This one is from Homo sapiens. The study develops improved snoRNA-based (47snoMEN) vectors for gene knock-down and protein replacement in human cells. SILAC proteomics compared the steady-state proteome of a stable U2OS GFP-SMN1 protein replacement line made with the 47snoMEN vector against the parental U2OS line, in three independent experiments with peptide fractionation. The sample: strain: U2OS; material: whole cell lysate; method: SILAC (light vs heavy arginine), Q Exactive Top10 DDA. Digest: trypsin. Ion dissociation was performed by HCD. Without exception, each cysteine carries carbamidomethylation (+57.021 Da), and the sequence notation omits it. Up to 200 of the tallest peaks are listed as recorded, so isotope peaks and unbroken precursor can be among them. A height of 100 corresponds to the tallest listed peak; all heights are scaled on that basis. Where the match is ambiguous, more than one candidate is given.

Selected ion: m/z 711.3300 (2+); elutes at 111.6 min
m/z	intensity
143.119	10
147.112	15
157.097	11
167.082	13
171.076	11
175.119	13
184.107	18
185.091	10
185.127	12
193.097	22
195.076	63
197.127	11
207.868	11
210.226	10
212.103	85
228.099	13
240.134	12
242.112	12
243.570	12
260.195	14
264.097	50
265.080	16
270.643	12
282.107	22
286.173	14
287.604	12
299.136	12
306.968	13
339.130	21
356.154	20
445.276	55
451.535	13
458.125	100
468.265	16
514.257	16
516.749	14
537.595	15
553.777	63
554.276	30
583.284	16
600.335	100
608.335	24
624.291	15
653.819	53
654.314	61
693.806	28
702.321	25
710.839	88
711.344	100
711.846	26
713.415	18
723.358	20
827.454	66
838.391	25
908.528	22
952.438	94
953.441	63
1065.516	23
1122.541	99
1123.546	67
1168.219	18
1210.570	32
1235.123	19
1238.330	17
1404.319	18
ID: NPSGINDDYGQLK selected as M+1
Probability: 0.60
Could also be: N[+0.9840]PSGINDDYGQLK - 0.25
A deamidated peptide is hard to tell from a heavier isotope of the unmodified one.
Source protein: Nibrin (NBN, O60934); Protein positions: 671-683; Protein's organism: Homo sapiens; Precursor neutral mass: 1420.645 Da (M+1 peak)
Peak labels (top candidate): y1 (147.11), int(PS-CO) (157.10), int(PS-H2O) (167.08), a2 (184.11), int(PS) (185.09), b2-NH3 (195.08), b2 (212.10), int(PSG) (242.11), y2 (260.20), b3-NH3 (282.11), b3 (299.14), b4-NH3 (339.13), b4 (356.15), y4 (445.28), b6 (583.28), y5 (608.34), y12^2+ (653.82), precursor-NH3^2+ (702.32), precursor^2+ (710.84), precursor^2+ isotope (711.34), precursor^2+ 2nd isotope (711.85), y6 (723.36), y7 (838.39), y8 (952.44), y8 isotope (953.44), y9 (1065.52), y10 (1122.54), y10 isotope (1123.55)